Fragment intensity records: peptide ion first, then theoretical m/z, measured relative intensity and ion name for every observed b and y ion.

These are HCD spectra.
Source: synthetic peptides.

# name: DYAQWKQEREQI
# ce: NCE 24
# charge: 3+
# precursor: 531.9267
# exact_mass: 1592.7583
132.102 [30] "y1"
279.098 [160] "b2"
350.135 [40] "b3"
465.754 [30] "y7++"
478.193 [10] "b4"
545.304 [10] "y4"
558.793 [130] "y8++"
622.823 [130] "y9++"
658.341 [1000] "y10++"
674.347 [30] "y5"
731.839 [70] "b11++"
739.873 [30] "y11++"
802.405 [40] "y6"

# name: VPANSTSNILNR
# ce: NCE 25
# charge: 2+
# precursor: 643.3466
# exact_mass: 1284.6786
197.128 [50] "b2"
593.812 [1000] "y11++"
716.405 [50] "y6"
817.453 [50] "y7"
904.485 [100] "y8"
1018.528 [100] "y9"
1089.565 [150] "y10"

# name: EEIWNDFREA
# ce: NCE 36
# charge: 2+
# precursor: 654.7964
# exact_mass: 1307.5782
259.092 [640] "b2"
372.177 [50] "b3"
375.199 [100] "y3"
522.267 [1000] "y4"
558.256 [20] "b4"
637.294 [230] "y5"
751.337 [610] "y6"
937.416 [800] "y7"
1050.500 [200] "y8"
1179.543 [10] "y9"

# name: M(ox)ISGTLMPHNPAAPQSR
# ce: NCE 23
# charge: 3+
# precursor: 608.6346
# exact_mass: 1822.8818
261.127 [256] "b2"
348.159 [77] "b3"
487.262 [51] "y4"
489.249 [51] "y9++"
537.776 [179] "y10++"
549.757 [77] "b10++"
603.296 [231] "y11++"
659.838 [51] "y12++"
710.362 [51] "y13++"
726.389 [128] "y7"
738.872 [205] "y14++"
782.388 [1000] "y15++"
838.930 [51] "y16++"
840.432 [51] "y8"
1074.544 [51] "y10"

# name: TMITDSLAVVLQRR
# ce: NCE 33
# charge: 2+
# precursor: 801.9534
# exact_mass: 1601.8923
175.119 [220] "y1"
233.095 [320] "b2"
331.220 [20] "y2"
346.180 [70] "b3"
421.272 [30] "y7++"
447.227 [40] "b4"
477.814 [30] "y8++"
521.330 [1000] "y9++"
572.363 [40] "y4"
578.844 [40] "y10++"
629.367 [80] "y11++"
671.431 [30] "y5"
685.909 [130] "y12++"
751.430 [30] "y13++"
762.370 [20] "b7"
841.537 [70] "y7"
932.476 [30] "b9"
954.621 [20] "y8"
1041.653 [40] "y9"
1156.680 [60] "y10"
1257.727 [90] "y11"
1428.788 [60] "b13"

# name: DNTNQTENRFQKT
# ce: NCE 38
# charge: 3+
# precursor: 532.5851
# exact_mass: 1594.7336
120.066 [511] "y1"
230.077 [1000] "b2"
248.160 [705] "y2"
331.125 [148] "b3"
376.219 [57] "y3"
397.219 [239] "y6++"
461.741 [273] "y7++"
512.265 [352] "y8++"
523.287 [68] "y4"
576.294 [125] "y9++"
633.315 [295] "y10++"
679.389 [80] "y5"
683.839 [148] "y11++"
793.432 [330] "y6"
922.474 [341] "y7"
1023.522 [466] "y8"
1151.580 [80] "y9"

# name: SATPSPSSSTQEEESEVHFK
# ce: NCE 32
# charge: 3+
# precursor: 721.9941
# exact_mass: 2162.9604
147.113 [140] "y1"
159.076 [640] "b2"
260.124 [400] "b3"
294.181 [280] "y2"
431.240 [390] "y3"
530.309 [240] "y4"
659.351 [140] "y5"
746.383 [480] "y6"
768.844 [70] "y13++"
812.360 [140] "y14++"
860.887 [1000] "y15++"
875.426 [420] "y7"
904.403 [290] "y16++"
952.929 [660] "y17++"
1003.453 [90] "y18++"
1004.468 [360] "y8"
1133.511 [370] "y9"
1261.570 [160] "y10"
1362.617 [80] "y11"
1449.649 [80] "y12"
1536.681 [60] "y13"
1623.713 [70] "y14"

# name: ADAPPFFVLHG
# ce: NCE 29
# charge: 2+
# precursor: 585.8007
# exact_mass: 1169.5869
187.071 [100] "b2"
213.098 [70] "y2"
258.108 [70] "b3"
326.182 [30] "y3"
355.161 [20] "b4"
408.724 [110] "y7++"
425.251 [20] "y4"
457.250 [1000] "y8++"
492.769 [30] "y9++"
572.319 [30] "y5"
719.388 [30] "y6"
816.440 [270] "y7"
913.493 [150] "y8"
984.530 [20] "y9"